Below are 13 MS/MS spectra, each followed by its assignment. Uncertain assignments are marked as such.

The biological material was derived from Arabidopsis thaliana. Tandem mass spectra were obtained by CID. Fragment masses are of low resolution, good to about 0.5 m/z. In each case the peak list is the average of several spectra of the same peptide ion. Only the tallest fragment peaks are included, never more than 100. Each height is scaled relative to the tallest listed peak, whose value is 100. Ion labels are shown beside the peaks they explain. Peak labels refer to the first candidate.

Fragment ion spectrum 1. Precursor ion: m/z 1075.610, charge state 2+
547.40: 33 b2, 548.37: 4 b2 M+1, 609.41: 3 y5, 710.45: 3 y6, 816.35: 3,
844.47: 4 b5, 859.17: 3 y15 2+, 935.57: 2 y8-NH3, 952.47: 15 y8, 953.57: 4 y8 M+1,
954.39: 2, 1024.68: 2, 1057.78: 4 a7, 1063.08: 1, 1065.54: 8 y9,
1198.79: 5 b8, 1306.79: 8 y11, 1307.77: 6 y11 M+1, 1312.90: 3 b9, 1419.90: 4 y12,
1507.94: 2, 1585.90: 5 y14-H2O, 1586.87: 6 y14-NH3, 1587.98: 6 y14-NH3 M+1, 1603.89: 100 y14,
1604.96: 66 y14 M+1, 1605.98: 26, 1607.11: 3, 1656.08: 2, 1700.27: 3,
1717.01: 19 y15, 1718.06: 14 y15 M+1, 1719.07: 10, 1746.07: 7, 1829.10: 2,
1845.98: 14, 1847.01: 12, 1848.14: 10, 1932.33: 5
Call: [iTRAQ8plex]-EIPSLQLINQTLSYAR
Assignment confidence: 0.99
Competing matches: none

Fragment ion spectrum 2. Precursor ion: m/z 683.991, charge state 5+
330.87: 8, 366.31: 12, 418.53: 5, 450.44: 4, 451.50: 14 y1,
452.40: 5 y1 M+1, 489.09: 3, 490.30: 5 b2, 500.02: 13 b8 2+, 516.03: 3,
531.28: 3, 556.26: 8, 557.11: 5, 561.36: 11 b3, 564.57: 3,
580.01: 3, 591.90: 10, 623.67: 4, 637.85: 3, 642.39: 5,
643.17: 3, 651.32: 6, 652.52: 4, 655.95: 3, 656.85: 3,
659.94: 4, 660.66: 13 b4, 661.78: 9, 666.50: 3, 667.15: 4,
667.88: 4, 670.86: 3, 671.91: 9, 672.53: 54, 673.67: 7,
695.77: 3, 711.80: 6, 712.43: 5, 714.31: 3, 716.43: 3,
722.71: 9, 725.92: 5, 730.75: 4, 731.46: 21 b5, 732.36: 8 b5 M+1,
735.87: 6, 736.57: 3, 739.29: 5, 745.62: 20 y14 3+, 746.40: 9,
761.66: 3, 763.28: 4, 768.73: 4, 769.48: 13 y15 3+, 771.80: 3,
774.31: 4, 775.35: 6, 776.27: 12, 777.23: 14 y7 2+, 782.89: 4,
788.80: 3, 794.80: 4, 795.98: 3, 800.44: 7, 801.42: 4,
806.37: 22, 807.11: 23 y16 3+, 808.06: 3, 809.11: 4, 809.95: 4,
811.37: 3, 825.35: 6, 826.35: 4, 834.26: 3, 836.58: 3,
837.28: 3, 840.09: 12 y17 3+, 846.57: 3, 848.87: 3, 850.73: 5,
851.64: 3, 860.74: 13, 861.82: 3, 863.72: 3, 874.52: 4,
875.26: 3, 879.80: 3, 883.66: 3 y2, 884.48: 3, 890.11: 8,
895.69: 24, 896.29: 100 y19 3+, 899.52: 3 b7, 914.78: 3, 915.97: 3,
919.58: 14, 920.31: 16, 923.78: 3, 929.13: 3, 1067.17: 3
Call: [iTRAQ8plex]-ANAVAPAVIATPLAEAVYDDEFK[iTRAQ8plex]K[iTRAQ8plex]
Assignment confidence: 0.99
Competing matches: none

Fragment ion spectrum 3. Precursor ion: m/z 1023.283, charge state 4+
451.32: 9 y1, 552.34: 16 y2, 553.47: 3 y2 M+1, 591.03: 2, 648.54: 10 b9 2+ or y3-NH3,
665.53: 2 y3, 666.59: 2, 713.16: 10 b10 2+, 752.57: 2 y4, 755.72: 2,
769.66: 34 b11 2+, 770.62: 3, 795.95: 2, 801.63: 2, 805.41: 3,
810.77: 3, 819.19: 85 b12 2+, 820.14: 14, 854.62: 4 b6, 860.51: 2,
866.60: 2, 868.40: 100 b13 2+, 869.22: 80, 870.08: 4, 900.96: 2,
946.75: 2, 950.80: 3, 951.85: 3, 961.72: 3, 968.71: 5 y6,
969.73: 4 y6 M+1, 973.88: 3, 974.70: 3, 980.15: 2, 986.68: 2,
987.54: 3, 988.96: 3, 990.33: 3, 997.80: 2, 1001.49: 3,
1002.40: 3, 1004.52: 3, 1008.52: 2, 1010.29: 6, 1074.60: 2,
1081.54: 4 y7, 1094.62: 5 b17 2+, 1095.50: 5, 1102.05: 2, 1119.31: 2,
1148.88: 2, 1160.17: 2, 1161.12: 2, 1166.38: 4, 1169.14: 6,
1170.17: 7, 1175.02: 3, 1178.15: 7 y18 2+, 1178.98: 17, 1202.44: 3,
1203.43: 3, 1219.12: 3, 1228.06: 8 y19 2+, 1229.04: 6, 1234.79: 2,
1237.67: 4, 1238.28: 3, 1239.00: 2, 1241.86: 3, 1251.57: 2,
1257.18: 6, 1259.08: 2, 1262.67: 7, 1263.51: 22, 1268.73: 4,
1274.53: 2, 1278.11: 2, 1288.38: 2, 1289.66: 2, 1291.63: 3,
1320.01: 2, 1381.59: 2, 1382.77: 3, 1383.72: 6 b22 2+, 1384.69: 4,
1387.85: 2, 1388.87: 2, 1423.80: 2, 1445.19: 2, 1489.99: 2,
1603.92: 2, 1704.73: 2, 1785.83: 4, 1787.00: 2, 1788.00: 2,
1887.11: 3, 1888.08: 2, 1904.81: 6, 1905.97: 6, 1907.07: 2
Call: [iTRAQ8plex]-GIQGHGYYDELVVPIIENTAYENELTDSLTK[iTRAQ8plex]
Assignment confidence: 0.99
Competing matches: none

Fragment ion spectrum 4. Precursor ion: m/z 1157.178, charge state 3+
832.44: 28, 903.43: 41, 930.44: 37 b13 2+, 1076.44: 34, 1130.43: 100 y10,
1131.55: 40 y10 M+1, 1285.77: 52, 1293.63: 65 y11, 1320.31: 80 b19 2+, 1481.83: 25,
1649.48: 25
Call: [iTRAQ8plex]-EGDQLNNLHDMQC[Carbamidomethyl]MWYDLASGDSYFR
Assignment confidence: 0.60
Competing matches: another sequence or form (confidence 0.40)

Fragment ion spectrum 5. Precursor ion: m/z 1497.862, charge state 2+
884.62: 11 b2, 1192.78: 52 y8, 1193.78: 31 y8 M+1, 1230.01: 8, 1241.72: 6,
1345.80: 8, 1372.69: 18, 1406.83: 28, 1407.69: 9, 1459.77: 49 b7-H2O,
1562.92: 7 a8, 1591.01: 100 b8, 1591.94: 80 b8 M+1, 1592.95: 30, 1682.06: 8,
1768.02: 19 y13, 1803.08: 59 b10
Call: [iTRAQ8plex]-K[iTRAQ8plex]FETLSYLPDLTDVELAK[iTRAQ8plex]
Assignment confidence: 0.60
Competing matches: another sequence or form (confidence 0.40)

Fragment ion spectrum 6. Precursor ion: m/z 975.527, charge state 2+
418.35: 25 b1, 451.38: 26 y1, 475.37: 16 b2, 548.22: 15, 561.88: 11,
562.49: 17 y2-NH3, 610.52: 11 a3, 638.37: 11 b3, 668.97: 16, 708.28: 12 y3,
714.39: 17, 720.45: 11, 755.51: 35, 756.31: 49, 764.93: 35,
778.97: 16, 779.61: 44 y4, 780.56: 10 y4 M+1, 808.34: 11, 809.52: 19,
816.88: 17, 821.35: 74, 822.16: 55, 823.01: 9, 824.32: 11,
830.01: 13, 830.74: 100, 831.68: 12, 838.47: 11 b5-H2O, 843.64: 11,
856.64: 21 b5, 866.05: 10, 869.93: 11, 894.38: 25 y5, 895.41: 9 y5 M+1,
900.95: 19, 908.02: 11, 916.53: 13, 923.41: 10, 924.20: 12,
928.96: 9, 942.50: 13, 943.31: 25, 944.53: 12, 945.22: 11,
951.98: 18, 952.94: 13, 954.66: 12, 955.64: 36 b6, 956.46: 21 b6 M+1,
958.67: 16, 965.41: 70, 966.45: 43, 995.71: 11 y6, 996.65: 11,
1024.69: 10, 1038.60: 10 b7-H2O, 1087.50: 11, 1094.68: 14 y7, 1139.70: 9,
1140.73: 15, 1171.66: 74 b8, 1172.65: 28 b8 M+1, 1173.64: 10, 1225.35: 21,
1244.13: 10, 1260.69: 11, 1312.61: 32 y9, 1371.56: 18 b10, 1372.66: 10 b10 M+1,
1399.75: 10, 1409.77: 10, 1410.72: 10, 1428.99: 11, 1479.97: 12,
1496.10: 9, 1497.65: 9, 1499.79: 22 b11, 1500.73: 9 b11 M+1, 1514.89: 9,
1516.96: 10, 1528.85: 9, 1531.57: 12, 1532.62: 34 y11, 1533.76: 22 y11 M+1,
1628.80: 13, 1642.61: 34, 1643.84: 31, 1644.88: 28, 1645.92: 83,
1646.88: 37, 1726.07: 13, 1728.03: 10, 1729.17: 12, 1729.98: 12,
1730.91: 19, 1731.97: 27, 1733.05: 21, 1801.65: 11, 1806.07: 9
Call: [iTRAQ8plex]-IGYSMVTDAEQK[iTRAQ8plex]
Assignment confidence: 0.99
Competing matches: none

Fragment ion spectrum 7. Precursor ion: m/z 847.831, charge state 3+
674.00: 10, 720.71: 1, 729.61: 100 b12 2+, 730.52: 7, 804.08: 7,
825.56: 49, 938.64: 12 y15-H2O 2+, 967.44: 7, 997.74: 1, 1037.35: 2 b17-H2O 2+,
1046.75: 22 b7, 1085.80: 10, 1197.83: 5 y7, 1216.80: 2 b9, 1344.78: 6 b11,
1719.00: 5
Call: [iTRAQ8plex]-LDDVADLLGGALFLPLYK[iTRAQ8plex]
Assignment confidence: 0.60
Competing matches: another sequence or form (confidence 0.40)

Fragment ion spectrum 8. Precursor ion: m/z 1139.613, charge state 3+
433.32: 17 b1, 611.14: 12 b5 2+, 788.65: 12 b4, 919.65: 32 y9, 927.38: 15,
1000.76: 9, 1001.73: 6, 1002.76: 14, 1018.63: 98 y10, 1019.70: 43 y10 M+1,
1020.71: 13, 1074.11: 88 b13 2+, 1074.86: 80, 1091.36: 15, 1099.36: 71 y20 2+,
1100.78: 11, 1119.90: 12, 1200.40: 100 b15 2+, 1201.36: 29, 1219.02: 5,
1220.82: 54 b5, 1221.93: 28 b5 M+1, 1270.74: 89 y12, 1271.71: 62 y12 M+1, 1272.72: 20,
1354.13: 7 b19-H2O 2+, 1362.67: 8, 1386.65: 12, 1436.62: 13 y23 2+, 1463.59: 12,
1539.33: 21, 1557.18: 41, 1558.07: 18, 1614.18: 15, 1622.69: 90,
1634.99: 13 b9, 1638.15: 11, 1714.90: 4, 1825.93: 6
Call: [iTRAQ8plex]-QIELK[iTRAQ8plex]PGFLMEHDHDVGAVVVGFDR
Assignment confidence: 0.90
Competing matches: none

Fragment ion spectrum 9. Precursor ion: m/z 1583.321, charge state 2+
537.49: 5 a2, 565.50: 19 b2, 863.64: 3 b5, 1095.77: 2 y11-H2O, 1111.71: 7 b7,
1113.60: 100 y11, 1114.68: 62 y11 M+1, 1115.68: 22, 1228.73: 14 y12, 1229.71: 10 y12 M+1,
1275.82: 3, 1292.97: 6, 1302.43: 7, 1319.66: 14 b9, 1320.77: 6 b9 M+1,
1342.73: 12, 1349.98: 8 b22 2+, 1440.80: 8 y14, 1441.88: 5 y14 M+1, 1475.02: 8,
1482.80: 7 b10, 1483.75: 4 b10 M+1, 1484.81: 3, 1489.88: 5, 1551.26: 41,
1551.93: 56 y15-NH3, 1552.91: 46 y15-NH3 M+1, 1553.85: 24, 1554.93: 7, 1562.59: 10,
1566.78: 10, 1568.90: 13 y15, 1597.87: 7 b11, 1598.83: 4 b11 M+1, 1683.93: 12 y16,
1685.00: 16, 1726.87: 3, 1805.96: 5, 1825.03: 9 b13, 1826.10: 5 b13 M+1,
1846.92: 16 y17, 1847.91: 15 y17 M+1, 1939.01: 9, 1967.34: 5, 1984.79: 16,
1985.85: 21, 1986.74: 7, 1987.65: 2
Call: [iTRAQ8plex]-FIPSNTFAHYDQVLDTTAMLGAVPPR
Assignment confidence: 0.90
Competing matches: none

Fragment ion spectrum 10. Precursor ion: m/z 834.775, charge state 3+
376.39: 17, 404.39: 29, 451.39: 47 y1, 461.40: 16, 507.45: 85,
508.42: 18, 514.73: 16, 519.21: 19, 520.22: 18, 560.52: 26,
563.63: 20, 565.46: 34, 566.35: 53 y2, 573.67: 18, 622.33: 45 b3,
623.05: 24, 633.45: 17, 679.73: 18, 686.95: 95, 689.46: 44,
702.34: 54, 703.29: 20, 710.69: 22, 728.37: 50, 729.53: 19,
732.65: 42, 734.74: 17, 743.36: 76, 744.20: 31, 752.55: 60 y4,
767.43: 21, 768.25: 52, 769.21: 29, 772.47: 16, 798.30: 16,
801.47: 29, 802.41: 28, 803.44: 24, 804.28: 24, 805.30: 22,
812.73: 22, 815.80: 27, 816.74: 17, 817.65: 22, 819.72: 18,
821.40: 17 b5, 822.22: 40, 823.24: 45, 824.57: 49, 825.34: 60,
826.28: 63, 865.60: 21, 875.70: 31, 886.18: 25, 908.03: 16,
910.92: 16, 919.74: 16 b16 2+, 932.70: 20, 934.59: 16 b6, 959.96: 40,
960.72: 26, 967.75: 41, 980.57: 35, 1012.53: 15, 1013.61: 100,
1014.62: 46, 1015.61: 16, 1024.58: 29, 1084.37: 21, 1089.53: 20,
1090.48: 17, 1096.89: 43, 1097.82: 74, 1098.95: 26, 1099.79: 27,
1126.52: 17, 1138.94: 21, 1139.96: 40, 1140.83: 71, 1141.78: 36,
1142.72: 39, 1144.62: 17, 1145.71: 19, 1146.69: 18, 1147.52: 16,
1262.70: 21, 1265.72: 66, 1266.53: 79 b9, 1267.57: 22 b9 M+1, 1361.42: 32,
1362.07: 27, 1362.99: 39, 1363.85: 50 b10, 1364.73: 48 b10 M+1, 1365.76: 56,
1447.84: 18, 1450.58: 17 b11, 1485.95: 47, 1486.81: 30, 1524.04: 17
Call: [iTRAQ8plex]-EGMQALQGFPSASAASVDK[iTRAQ8plex]
Assignment confidence: 0.99
Competing matches: none

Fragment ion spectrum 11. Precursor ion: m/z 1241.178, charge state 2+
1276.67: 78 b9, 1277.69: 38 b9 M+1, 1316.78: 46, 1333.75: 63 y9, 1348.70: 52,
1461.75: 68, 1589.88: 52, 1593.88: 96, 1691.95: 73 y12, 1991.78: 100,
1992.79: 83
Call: [iTRAQ8plex]-ADVAEVC[Carbamidomethyl]VQALQLEEAK[iTRAQ8plex]
Assignment confidence: 0.60
Competing matches: another sequence or form (confidence 0.40)

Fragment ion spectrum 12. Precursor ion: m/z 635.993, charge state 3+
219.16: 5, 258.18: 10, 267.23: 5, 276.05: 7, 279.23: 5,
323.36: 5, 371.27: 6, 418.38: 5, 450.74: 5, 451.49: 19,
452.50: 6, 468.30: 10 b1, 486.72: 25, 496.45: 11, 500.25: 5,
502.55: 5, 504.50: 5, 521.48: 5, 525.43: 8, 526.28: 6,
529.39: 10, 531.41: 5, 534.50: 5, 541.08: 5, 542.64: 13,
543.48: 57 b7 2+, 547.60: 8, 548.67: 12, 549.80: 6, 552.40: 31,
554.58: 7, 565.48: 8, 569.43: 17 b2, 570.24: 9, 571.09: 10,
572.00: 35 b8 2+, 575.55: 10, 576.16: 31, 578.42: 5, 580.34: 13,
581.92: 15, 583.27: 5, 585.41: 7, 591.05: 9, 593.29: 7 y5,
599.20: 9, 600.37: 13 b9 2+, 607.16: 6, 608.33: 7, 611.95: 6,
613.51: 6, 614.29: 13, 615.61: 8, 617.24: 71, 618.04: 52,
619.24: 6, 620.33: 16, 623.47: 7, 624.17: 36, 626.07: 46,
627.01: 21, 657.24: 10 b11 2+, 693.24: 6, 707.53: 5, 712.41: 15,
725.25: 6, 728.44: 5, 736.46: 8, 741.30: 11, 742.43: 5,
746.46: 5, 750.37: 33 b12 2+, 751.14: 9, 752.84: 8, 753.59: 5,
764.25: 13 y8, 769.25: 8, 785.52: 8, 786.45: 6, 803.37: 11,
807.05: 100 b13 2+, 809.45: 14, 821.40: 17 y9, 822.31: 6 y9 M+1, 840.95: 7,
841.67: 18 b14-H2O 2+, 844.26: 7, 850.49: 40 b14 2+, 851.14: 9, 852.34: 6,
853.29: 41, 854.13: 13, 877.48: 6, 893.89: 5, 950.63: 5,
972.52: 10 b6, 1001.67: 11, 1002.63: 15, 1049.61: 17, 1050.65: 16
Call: [iTRAQ8plex]-YTAGQFIGGGGWLSST
Assignment confidence: 0.90
Competing matches: none

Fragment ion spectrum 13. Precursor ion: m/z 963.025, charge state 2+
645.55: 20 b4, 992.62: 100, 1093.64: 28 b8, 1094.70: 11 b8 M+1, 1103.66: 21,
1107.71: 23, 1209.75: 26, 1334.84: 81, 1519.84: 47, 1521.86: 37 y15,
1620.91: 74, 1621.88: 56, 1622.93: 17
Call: [iTRAQ8plex]-VVAALGYDN[Deamidated]GIFAPGR
Assignment confidence: 0.60
Competing matches: another sequence or form (confidence 0.40)